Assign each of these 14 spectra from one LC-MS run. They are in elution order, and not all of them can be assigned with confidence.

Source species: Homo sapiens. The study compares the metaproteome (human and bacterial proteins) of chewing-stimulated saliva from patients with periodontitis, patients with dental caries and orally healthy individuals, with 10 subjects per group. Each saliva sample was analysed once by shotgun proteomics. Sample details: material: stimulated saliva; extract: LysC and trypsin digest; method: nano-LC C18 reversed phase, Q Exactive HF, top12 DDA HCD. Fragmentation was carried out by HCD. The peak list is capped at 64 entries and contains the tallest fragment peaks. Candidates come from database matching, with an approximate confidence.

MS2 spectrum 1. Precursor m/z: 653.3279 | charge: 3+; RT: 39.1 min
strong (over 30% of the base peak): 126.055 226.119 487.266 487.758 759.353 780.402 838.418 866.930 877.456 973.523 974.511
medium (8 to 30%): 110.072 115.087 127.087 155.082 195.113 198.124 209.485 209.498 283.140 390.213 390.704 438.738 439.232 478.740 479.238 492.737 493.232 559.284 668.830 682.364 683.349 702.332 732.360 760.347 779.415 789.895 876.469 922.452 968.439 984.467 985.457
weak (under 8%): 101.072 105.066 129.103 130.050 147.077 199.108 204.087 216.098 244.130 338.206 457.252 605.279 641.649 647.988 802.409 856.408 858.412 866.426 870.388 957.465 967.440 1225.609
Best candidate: PQGPPQQGGHPPPPQ(deam)GRPQ
Certainty: 99%
Other possibilities: -
Mods: deamidation on Q15
Molecular formula: C85H128N28O26
Observed mass: 1956.962 Da
Stretches of unproven order: P1-Q2, P5-Q7, G8-H10, P14-Q15, G16-R17
Peak labels: [(101.07, "imm. Q"), (110.07, "imm. H"), (127.09, "internal GP-CO"), (130.05, "y1-NH3"), (147.08, "y1"), (155.08, "internal GP"), (195.11, "internal PP"), (198.12, "a2"), (226.12, "b2"), (244.13, "y2"), (283.14, "b3"), (390.70, "y7++"), (439.23, "y8++"), (457.25, "y4"), (487.76, "y9++"), (492.74, "b10++"), (559.28, "y16+++"), (605.28, "internal PQQGGH"), (668.83, "y13-NH3++"), (683.35, "y6"), (780.40, "y7"), (789.90, "y15++"), (838.42, "y16++"), (858.41, "y17-NH3++"), (866.93, "y17++"), (877.46, "y8"), (922.45, "y18-NH3++"), (967.44, "b10-NH3"), (974.51, "y9"), (984.47, "b10"), (1225.61, "y12")]

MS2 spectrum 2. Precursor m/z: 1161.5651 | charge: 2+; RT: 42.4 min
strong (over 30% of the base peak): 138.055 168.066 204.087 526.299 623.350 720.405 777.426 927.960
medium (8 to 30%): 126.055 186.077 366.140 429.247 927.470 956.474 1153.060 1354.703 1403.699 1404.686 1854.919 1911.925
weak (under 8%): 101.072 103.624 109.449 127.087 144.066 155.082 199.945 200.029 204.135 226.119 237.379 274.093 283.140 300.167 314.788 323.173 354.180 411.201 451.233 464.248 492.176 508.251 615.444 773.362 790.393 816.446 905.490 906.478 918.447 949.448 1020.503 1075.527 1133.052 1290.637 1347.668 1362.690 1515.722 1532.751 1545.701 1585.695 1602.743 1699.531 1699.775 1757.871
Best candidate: GPQQGPPQQGGQQ(deam)QQGPPPPQGK
Certainty: 35%
Other possibilities: GPQQGPPQQGGQ(deam)QQQGPPPPQGK, probability 30%; GPQQGPPQQGGQQQ(deam)QGPPPPQGK, probability 20%; GPQQGPPQQGGQQQQ(deam)GPPPPQGK, probability 10%
Positional isomers that this scan does not fully resolve.
Observed mass: 2321.116 Da
Peak labels for the leading candidate: [(101.07, "imm. Q"), (127.09, "a2"), (155.08, "b2"), (204.14, "y2"), (226.12, "internal PQ"), (283.14, "b3"), (323.17, "internal PPQ"), (354.18, "internal PQQ"), (411.20, "b4"), (429.25, "y4"), (451.23, "internal PPQQ"), (508.25, "internal PQQGP"), (526.30, "y5"), (623.35, "y6"), (720.41, "y7"), (773.36, "b8-NH3"), (777.43, "y8"), (790.39, "b8"), (905.49, "y9"), (918.45, "b9"), (927.96, "y18++"), (956.47, "y19++"), (1020.50, "y20++"), (1133.05, "y22++"), (1153.06, "precursor-NH3++"), (1290.64, "y12"), (1347.67, "y13"), (1404.69, "y14"), (1515.72, "y15-NH3"), (1532.75, "y15"), (1545.70, "b15"), (1585.70, "b16-NH3"), (1602.74, "b16"), (1699.78, "b17"), (1757.87, "y17"), (1854.92, "y18"), (1911.93, "y19")]

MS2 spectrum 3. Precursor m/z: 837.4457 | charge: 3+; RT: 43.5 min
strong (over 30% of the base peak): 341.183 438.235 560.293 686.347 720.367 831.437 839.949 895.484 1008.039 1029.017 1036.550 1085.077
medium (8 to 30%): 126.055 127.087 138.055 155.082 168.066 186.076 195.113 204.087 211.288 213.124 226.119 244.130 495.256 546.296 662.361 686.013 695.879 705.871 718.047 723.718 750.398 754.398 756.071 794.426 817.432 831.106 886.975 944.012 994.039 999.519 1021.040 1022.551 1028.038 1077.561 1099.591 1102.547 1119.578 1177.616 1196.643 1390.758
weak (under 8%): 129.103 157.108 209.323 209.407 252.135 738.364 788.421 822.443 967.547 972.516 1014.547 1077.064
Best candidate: RPQGGNQPQRPPPPPGKPQGPPPQ picked at isotope +1
Certainty: 90%
Other possibilities: -
Mods: none
Molecular formula: C110H173N37O31
Observed mass: 2509.315 Da (M+1 peak)
Stretches of unproven order: R1-Q7, P8-R10, P15-G16, P23-Q24
Peak labels: [(127.09, "internal PG-CO"), (155.08, "internal PG"), (195.11, "internal PP"), (226.12, "y2-H2O"), (244.13, "y2"), (252.14, "internal PPG"), (341.18, "y3"), (438.24, "y4"), (495.26, "y5"), (560.29, "b10++"), (695.88, "y14++"), (705.87, "b13++"), (720.37, "y7"), (738.36, "b7"), (754.40, "b14++"), (831.11, "precursor-H2O+++"), (831.44, "b16++"), (886.98, "b17-NH3++"), (895.48, "b17++"), (944.01, "b18++"), (999.52, "b19-NH3++"), (1008.04, "b19++"), (1028.04, "b20-NH3++"), (1036.55, "b20++"), (1085.08, "b21++"), (1099.59, "y11"), (1102.55, "b10-NH3"), (1119.58, "b10"), (1196.64, "y12"), (1390.76, "y14")]

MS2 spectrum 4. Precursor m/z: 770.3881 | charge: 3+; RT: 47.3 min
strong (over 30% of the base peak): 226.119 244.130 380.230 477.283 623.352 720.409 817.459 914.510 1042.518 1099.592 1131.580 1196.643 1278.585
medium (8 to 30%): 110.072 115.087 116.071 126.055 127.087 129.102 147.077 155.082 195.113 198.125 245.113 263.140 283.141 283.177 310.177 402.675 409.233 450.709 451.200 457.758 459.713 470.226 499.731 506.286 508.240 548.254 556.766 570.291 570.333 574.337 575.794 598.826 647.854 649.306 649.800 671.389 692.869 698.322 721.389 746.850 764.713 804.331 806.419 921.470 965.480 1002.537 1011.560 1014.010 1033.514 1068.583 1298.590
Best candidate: PQGPPQQ(deam)GGHQQGPPPPPPGKPQ
Certainty: 35%
Other possibilities: PQGPPQ(deam)QGGHQQGPPPPPPGKPQ, probability 30%; PQGPPQQGGHQQ(deam)GPPPPPPGKPQ, probability 20%; PQGPPQQGGHQ(deam)QGPPPPPPGKPQ, probability 20%
Positional isomers that this scan does not fully resolve.
Observed mass: 2308.142 Da
Peak labels for the leading candidate: [(110.07, "imm. H"), (127.09, "internal GP-CO"), (147.08, "y1"), (155.08, "internal GP"), (195.11, "internal PP"), (198.13, "a2"), (226.12, "b2"), (244.13, "y2"), (283.14, "b3"), (283.18, "internal PGK"), (380.23, "internal PPGK"), (409.23, "y8++"), (457.76, "y9++"), (477.28, "internal PPPGK"), (506.29, "y10++"), (548.25, "b11-H2O++"), (574.34, "internal PPPPGK"), (598.83, "y12++"), (623.35, "y6"), (649.80, "b13++"), (698.32, "b14++"), (720.41, "y7"), (746.85, "b15++"), (764.71, "precursor-NH3+++"), (817.46, "y8"), (914.51, "y9"), (965.48, "y19++"), (1011.56, "y10"), (1014.01, "y20++"), (1033.51, "b21++"), (1042.52, "y21++"), (1068.58, "y11"), (1196.64, "y12"), (1298.59, "b13")]

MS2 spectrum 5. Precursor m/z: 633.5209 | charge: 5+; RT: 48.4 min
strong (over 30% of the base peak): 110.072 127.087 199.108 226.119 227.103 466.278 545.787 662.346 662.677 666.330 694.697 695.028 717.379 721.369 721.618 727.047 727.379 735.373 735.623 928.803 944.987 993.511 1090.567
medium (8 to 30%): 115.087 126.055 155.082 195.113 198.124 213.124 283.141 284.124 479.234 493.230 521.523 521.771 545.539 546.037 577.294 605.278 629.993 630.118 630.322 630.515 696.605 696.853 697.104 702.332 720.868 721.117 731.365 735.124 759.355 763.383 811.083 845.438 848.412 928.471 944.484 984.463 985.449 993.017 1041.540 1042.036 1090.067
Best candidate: PQGPPQQ(deam)GGHPPPPQGRPQGPPQQGGHPRPP
Certainty: 20%
Other possibilities: PQGPPQ(deam)QGGHPPPPQGRPQGPPQQGGHPRPP, probability 15%; PQ(deam)GPPQQGGHPPPPQGRPQGPPQQGGHPRPP, probability 15%; PQGPPQQGGHPPPPQGRPQGPPQ(deam)QGGHPRPP, probability 15%
Positional isomers that this scan does not fully resolve.
Observed mass: 3162.568 Da
Peak labels for the leading candidate: [(110.07, "imm. H"), (195.11, "y2-H2O"), (198.12, "a2"), (213.12, "y2"), (226.12, "b2"), (283.14, "b3"), (466.28, "y4"), (493.23, "b10++"), (605.28, "internal PQQGGH"), (629.99, "y18+++"), (630.12, "precursor-NH3^5"), (630.32, "precursor-NH3^5 13C"), (662.35, "y19+++"), (662.68, "y19+++ 13C"), (666.33, "b20+++"), (694.70, "y20+++"), (695.03, "y20+++ 13C"), (717.38, "y7"), (727.05, "y21+++"), (727.38, "y21+++ 13C"), (845.44, "y8"), (928.80, "y27+++"), (944.48, "y18++"), (944.99, "y18++ 13C"), (985.45, "b10"), (993.02, "y19++"), (993.51, "y19++ 13C"), (1041.54, "y20++"), (1042.04, "y20++ 13C"), (1090.07, "y21++")]

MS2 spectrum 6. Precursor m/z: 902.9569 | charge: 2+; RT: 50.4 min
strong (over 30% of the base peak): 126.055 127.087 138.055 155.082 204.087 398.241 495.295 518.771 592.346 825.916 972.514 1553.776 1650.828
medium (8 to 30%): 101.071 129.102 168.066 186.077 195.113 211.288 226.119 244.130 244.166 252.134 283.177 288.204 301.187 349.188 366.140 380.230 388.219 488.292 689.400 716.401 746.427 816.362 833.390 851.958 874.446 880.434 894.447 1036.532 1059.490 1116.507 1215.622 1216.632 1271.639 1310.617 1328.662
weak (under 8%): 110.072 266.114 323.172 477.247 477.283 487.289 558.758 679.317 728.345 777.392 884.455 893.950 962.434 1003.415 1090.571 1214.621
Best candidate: GPPPQGGNQPQ(deam)GPPPPPGK
Certainty: 99%
Other possibilities: -
Mods: deamidation on Q11
Molecular formula: C80H121N23O25
Observed mass: 1803.899 Da
Stretches of unproven order: N8-Q9, P10-Q11, P17-K19
Peak labels: [(101.07, "imm. Q"), (127.09, "a2"), (129.10, "y1-H2O"), (155.08, "b2"), (195.11, "internal PP"), (226.12, "internal PQ"), (252.13, "b3"), (283.18, "y3-H2O"), (301.19, "y3"), (323.17, "internal PPQ"), (349.19, "b4"), (380.23, "y4-H2O"), (398.24, "y4"), (477.25, "b5"), (495.30, "y5"), (592.35, "y6"), (689.40, "y7"), (746.43, "y8"), (777.39, "y16++"), (816.36, "b9-NH3"), (825.92, "y17++"), (833.39, "b9"), (874.45, "y18++"), (893.95, "precursor-H2O++"), (894.45, "precursor-NH3++"), (972.51, "y10"), (1059.49, "b11"), (1116.51, "b12"), (1214.62, "y12"), (1215.62, "y12 13C"), (1216.63, "y12 13C2"), (1271.64, "y13"), (1310.62, "b14"), (1328.66, "y14"), (1553.78, "y16"), (1650.83, "y17")]

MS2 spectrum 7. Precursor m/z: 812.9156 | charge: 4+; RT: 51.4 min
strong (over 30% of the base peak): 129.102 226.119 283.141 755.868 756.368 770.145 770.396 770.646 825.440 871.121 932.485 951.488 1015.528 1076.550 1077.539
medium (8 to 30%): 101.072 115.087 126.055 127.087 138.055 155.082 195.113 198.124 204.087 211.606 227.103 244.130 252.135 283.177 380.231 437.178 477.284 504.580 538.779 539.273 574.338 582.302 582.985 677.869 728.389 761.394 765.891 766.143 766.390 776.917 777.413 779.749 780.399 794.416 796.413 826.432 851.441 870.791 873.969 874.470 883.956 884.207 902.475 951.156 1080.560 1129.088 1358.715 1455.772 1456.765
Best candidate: GNPQGPSPQGGNKPQ(deam)GPPPPPGKPQGPPPQGGNK
Certainty: 50%
Other possibilities: GNPQGPSPQGGNKPQGPPPPPGKPQGPPPQGGNK picked at isotope +1, probability 35%
Observed mass: 3247.633 Da
Peak labels for the leading candidate: [(101.07, "imm. Q"), (129.10, "y1-H2O"), (244.13, "y2-NH3"), (252.14, "y5++"), (283.14, "internal PQG"), (283.18, "internal PGK"), (380.23, "internal PPGK"), (437.18, "b5-NH3"), (477.28, "internal PPPGK"), (538.78, "y11++"), (574.34, "internal PPPPGK"), (582.30, "internal PQGGNK"), (582.99, "y18+++"), (728.39, "y15++"), (770.15, "y32++++"), (770.40, "y32++++ 13C"), (770.65, "y32++++ 13C2"), (776.92, "y16++"), (777.41, "y16++ 13C"), (794.42, "y8"), (825.44, "y17++"), (851.44, "y9"), (871.12, "y27+++"), (873.97, "y18++"), (874.47, "y18++ 13C"), (902.48, "y19++"), (932.49, "y29+++"), (951.49, "y30+++"), (1015.53, "y21++"), (1076.55, "y11"), (1358.72, "y14"), (1455.77, "y15"), (1456.77, "y15 13C")]

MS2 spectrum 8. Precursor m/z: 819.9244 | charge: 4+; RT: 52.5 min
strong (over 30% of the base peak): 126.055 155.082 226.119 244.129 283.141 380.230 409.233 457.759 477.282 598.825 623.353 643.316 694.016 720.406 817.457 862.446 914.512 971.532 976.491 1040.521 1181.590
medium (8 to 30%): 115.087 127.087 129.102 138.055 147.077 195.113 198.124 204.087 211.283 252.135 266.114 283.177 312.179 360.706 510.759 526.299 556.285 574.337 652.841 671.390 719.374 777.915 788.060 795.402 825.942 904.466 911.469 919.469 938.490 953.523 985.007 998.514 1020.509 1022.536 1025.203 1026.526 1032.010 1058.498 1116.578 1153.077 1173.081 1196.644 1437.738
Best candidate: SRSPQSPPGKPQGPPPQGGNQPQGPPPPPGKPQ picked at isotope +1
Certainty: 90%
Other possibilities: -
Mods: none
Molecular formula: C143H223N45O44
Observed mass: 3275.668 Da (M+1 peak)
Stretches of unproven order: S1-Q5, P7-K10, P11-G13, P14-Q17, P22-Q23, P29-K31
Peak labels: [(127.09, "internal PG-CO"), (147.08, "y1"), (155.08, "internal PG"), (195.11, "internal PP"), (226.12, "y2-H2O"), (244.13, "y2"), (252.14, "internal PPG"), (283.14, "internal PQG"), (283.18, "internal PGK"), (312.18, "y6++"), (360.71, "y7++"), (380.23, "internal PPGK"), (409.23, "y8++"), (457.76, "y9++"), (477.28, "internal PPGKP"), (526.30, "y5"), (556.29, "b5"), (574.34, "internal PPPPGK"), (598.83, "y12++"), (623.35, "y6"), (643.32, "b6"), (652.84, "b13++"), (694.02, "b21+++"), (720.41, "y7"), (788.06, "b24+++"), (817.46, "y8"), (862.45, "b17++"), (914.51, "y9"), (919.47, "b19++"), (971.53, "y10"), (976.49, "b20++"), (1022.54, "b10"), (1032.01, "b21-NH3++"), (1040.52, "b21++"), (1153.08, "b23++"), (1173.08, "b24-NH3++"), (1181.59, "b24++"), (1196.64, "y12")]

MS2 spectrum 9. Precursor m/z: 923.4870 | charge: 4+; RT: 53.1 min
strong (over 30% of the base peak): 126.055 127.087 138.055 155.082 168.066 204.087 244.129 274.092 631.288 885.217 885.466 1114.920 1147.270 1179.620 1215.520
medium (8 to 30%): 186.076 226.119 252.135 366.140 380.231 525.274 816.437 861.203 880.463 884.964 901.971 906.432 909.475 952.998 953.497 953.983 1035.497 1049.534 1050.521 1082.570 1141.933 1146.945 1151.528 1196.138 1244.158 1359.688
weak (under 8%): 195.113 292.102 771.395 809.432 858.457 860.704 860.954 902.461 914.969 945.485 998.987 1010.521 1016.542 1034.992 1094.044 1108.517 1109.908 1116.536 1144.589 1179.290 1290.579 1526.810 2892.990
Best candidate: GPPPPPGKPQGPPPQGGNKPQ(deam)GPPPPGKPQGPPPQGGSK
Certainty: 40%
Other possibilities: GPPPPPGKPQGPPPQGGNKPQGPPPPGKPQ(deam)GPPPQGGSK, probability 5%
Positional isomers that this scan does not fully resolve.
Observed mass: 3689.919 Da
Peak labels for the leading candidate: [(127.09, "a2"), (155.08, "b2"), (252.14, "b3"), (380.23, "internal PPGK"), (525.27, "y11++"), (860.70, "y36++++"), (860.95, "y36++++ 13C"), (861.20, "y36++++ 13C2"), (884.96, "b19-NH3++"), (885.47, "b19-NH3++ 13C"), (953.50, "y20++"), (1049.53, "y11"), (1082.57, "y34+++"), (1114.92, "y35+++"), (1147.27, "y36+++"), (1179.62, "y37+++")]

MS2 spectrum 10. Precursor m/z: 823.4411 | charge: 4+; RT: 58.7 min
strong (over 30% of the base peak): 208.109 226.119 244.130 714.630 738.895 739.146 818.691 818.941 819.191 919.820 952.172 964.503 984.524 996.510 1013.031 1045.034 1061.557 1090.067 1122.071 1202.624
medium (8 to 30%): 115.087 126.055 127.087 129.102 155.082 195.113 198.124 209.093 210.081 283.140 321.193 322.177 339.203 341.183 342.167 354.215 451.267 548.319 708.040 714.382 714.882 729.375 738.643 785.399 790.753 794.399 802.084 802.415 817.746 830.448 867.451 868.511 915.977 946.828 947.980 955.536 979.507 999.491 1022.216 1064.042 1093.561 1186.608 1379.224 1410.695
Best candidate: QPLPPPAGKPQGPPPPPQGGRPHRPPQGQPPQ picked at isotope +1
Certainty: 85%
Other possibilities: -
Mods: none
Molecular formula: C148H229N47O39
Observed mass: 3289.735 Da (M+1 peak)
Stretches of unproven order: Q1-P2, P6-K9, P10-Q11, P17-Q29, P31-Q32
Peak labels: [(127.09, "internal GP-CO"), (155.08, "internal GP"), (195.11, "internal PP"), (198.12, "a2"), (208.11, "b2-H2O"), (209.09, "b2-NH3"), (226.12, "b2"), (244.13, "y2"), (283.14, "internal PQG"), (321.19, "b3-H2O"), (322.18, "b3-NH3"), (339.20, "b3"), (341.18, "y3"), (354.22, "internal KPQ"), (451.27, "internal PPAGK"), (548.32, "internal PPPAGK"), (708.04, "y20+++"), (738.64, "y29++++"), (738.90, "y29++++ 13C"), (739.15, "y29++++ 13C2"), (802.08, "y23+++"), (802.42, "y23+++ 13C"), (818.69, "precursor-H2O++++"), (818.94, "precursor-H2O++++ 13C"), (819.19, "precursor-H2O++++ 13C2"), (867.45, "y16++"), (868.51, "b9-H2O"), (915.98, "y17++"), (919.82, "y27+++"), (952.17, "y28+++"), (964.50, "y18++"), (984.52, "y29+++"), (1013.03, "y19++"), (1022.22, "y30+++"), (1061.56, "y20++"), (1090.07, "y21++"), (1202.62, "y23++"), (1379.22, "y27++")]

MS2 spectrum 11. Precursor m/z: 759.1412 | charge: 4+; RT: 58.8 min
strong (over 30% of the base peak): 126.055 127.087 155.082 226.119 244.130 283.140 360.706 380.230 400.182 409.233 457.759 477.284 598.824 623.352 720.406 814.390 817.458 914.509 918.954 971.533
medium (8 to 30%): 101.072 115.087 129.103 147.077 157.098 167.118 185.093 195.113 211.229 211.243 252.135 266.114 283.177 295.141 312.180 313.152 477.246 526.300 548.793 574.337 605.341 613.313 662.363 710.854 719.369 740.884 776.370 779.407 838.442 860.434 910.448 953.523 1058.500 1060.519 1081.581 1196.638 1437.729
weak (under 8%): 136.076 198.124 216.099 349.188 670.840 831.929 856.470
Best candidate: SPQSPPGKPQGPPPQGGNQPQGPPPPPGKPQ picked at isotope +1
Certainty: 90%
Other possibilities: -
Mods: none
Molecular formula: C134H206N40O41
Observed mass: 3032.536 Da (M+1 peak)
Stretches of unproven order: S1-P2, P5-K8, P9-Q15, G16-Q19, P20-Q21, P27-K29
Peak labels: [(101.07, "imm. Q"), (127.09, "internal PG-CO"), (147.08, "y1"), (155.08, "internal PG"), (157.10, "a2"), (167.12, "internal PP-CO"), (185.09, "b2"), (195.11, "internal PP"), (216.10, "internal QS"), (226.12, "y2-H2O"), (244.13, "y2"), (252.14, "internal PPG"), (283.14, "internal PQG"), (283.18, "internal PGK"), (295.14, "b3-H2O"), (312.18, "y6++"), (313.15, "b3"), (349.19, "internal GPPP"), (360.71, "y7++"), (380.23, "internal PPGK"), (400.18, "b4"), (409.23, "y8++"), (457.76, "y9++"), (477.25, "internal PQGPP"), (477.28, "internal PPGKP"), (526.30, "y5"), (574.34, "internal PPPPGK"), (598.82, "y12++"), (605.34, "internal PPGKPQ"), (623.35, "y6"), (720.41, "y7"), (740.88, "b15++"), (779.41, "b8"), (817.46, "y8"), (910.45, "b19-NH3++"), (914.51, "y9"), (918.95, "b19++"), (971.53, "y10"), (1196.64, "y12")]

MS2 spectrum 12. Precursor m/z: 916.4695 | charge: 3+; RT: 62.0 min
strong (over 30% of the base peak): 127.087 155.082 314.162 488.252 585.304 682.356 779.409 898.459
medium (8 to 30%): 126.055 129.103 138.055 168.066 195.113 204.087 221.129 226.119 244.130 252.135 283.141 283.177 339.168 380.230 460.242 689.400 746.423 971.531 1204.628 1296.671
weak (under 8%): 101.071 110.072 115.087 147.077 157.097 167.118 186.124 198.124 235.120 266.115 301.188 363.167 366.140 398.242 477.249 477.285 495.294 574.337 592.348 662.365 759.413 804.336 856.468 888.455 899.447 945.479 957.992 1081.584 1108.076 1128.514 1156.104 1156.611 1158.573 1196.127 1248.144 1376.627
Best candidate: GPPSPPGKPQGPPPQGGNQPQGPPPPPGK picked at isotope +1
Certainty: 85%
Other possibilities: -
Mods: none
Molecular formula: C123H188N36O36
Observed mass: 2746.387 Da (M+1 peak)
Stretches of unproven order: G1-P2, P6-Q19, P20-Q21, P27-K29
Peak labels: [(101.07, "imm. Q"), (127.09, "a2"), (129.10, "y1-H2O"), (155.08, "b2"), (186.12, "y2-H2O"), (252.14, "b3"), (283.14, "internal PQG"), (283.18, "y3-H2O"), (301.19, "y3"), (339.17, "b4"), (380.23, "y4-H2O"), (398.24, "y4"), (477.25, "internal PQGPP"), (477.29, "internal PPGKP"), (495.29, "y5"), (592.35, "y6"), (689.40, "y7"), (746.42, "y8"), (888.46, "b19++"), (971.53, "y10"), (1156.10, "y24++"), (1156.61, "y24++ 13C"), (1196.13, "y25-NH3++"), (1204.63, "y25++"), (1248.14, "y26++"), (1296.67, "y27++")]

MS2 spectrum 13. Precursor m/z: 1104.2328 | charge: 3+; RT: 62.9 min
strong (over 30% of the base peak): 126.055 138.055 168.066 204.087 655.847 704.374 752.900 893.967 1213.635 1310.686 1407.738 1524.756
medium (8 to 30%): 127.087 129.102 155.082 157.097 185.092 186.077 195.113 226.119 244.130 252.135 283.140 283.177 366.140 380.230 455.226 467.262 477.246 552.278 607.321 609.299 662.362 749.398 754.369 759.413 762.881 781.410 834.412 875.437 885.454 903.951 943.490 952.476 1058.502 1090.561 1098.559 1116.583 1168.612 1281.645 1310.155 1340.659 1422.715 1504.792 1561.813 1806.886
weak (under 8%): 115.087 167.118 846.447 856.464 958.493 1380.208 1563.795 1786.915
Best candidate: SPPGKPQGPPPQGGNQPQGPPPPPGKPQGPPPQGG
Certainty: 99%
Other possibilities: -
Mods: none
Molecular formula: C147H224N44O44
Observed mass: 3309.677 Da
Stretches of unproven order: S1-P2, P3-K5, P6-Q7, P10-Q12, G13-Q16, P17-Q18, P24-K26, P27-Q28, P31-G35
Peak labels: [(127.09, "internal PG-CO"), (155.08, "internal PG"), (157.10, "a2"), (167.12, "internal PP-CO"), (185.09, "b2"), (195.11, "internal PP"), (226.12, "internal PQ"), (252.14, "internal PPG"), (283.14, "internal PQG"), (283.18, "internal PGK"), (380.23, "internal PPGK"), (455.23, "y5"), (467.26, "b5"), (477.25, "internal PQGPP"), (552.28, "y6"), (607.32, "y13++"), (609.30, "y7"), (655.85, "y14++"), (704.37, "y15++"), (749.40, "b8"), (752.90, "y16++"), (754.37, "b16-NH3++"), (762.88, "b16++"), (781.41, "y17++"), (834.41, "y9"), (846.45, "b9"), (875.44, "b18++"), (885.45, "y19-NH3++"), (893.97, "y19++"), (903.95, "b19++"), (952.48, "b20++"), (1098.56, "precursor-NH3+++"), (1116.58, "y12"), (1168.61, "b12"), (1213.64, "y13"), (1281.65, "y27++"), (1310.16, "y28++"), (1310.69, "y14"), (1380.21, "b29++"), (1407.74, "y15"), (1422.72, "y30++"), (1504.79, "y16"), (1524.76, "b16"), (1561.81, "y17"), (1563.80, "y33++"), (1786.92, "y19"), (1806.89, "b19")]

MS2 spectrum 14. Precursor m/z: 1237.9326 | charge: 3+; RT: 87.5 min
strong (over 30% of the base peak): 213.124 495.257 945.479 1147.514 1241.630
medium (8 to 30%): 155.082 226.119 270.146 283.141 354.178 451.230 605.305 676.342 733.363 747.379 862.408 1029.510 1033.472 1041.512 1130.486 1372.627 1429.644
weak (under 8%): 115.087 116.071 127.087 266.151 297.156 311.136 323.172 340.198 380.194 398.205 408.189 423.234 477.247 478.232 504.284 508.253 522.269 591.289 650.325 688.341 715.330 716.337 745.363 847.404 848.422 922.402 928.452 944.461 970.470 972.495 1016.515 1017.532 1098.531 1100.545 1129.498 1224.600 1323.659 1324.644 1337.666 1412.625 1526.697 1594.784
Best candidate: PQGPPQQEGNNPQGPPPPAGGNPQQPQAPPAGQPQGPP picked at isotope +1
Certainty: 90%
Other possibilities: -
Mods: none
Molecular formula: C160H240N50O53
Observed mass: 3710.776 Da (M+1 peak)
Stretches of unproven order: P1-Q2, G9-N10, P12-Q13, P16-Q25, P26-Q27, P30-Q33
Peak labels: [(116.07, "y1"), (127.09, "internal GP-CO"), (155.08, "internal GP"), (213.12, "y2"), (226.12, "b2"), (266.15, "internal PPA"), (270.15, "y3"), (283.14, "b3"), (297.16, "internal PQA"), (323.17, "internal PPQ"), (354.18, "internal PQQ"), (380.19, "b4"), (398.21, "y4"), (451.23, "internal PPQQ"), (477.25, "b5"), (478.23, "y5-NH3"), (495.26, "y5"), (605.31, "b6"), (650.33, "internal PQQPQA"), (716.34, "b7-NH3"), (733.36, "b7"), (848.42, "y9"), (862.41, "b8"), (928.45, "y10-NH3"), (945.48, "y10"), (1016.52, "y11"), (1033.47, "b10"), (1129.50, "b11-H2O"), (1130.49, "b11-NH3"), (1147.51, "b11"), (1224.60, "y13-NH3"), (1241.63, "y13"), (1372.63, "b13"), (1412.63, "b14-NH3"), (1429.64, "b14"), (1526.70, "b15")]